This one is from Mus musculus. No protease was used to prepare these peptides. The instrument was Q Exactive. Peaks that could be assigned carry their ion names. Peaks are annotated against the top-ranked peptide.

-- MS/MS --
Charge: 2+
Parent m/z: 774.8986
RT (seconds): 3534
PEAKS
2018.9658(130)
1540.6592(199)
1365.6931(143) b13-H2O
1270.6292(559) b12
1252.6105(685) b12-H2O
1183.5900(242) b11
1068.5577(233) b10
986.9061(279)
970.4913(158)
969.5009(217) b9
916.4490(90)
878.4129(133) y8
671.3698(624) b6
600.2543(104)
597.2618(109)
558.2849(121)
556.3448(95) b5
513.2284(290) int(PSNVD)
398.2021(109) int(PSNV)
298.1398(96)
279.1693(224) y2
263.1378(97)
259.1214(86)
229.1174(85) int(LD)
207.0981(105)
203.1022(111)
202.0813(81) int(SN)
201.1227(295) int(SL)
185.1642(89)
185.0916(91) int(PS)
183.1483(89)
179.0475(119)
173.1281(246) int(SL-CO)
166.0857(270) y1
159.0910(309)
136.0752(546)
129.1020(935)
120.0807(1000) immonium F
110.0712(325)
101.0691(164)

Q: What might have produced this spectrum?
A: IKSNLDPSNVDSLF [98%]

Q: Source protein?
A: Dolichyl-diphosphooligosaccharide--protein glycosyltransferase subunit 2 (Rpn2, Q9DBG6), residues 75 to 88.